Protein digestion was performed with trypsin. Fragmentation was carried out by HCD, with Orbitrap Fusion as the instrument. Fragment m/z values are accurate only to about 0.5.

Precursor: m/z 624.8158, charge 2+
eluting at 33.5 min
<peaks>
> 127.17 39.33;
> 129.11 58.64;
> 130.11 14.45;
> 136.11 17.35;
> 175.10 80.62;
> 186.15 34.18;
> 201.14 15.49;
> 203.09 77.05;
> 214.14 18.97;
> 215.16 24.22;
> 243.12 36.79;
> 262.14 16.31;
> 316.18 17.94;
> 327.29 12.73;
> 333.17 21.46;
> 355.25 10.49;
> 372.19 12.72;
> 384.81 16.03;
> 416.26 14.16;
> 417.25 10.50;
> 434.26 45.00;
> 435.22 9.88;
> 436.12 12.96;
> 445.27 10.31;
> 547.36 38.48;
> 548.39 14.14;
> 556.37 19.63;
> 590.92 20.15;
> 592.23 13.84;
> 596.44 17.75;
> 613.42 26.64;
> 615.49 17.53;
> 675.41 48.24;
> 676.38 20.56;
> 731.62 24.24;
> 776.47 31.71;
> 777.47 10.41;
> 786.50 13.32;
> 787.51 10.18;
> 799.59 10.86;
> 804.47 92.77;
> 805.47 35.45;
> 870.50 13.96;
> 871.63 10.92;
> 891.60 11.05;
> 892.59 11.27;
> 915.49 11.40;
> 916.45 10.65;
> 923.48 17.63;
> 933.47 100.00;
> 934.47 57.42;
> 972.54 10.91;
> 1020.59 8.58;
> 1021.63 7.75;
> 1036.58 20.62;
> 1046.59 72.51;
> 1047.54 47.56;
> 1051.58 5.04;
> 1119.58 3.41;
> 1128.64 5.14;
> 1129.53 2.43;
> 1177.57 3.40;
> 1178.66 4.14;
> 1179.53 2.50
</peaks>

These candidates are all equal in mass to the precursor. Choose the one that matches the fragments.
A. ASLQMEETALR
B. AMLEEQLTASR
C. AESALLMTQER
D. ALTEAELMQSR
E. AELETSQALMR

B fits best.

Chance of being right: 99%
Peak assignments: 933.47 y8 | 804.47 y7 | 175.10 y1 or a2 | 203.09 b2 | 1046.59 y9 | 934.47 y8 isotope | 675.41 y6 | 1047.54 y9 isotope | 434.26 y4 | 547.36 y5 | 805.47 y7 isotope | 333.17 y3 | 676.38 y6 isotope | 316.18 b3 | 262.14 y2 | 416.26 y4-H2O | 548.39 y5 isotope | 915.49 y8-H2O | 445.27 b4 | 435.22 y4 isotope | 1177.57 y10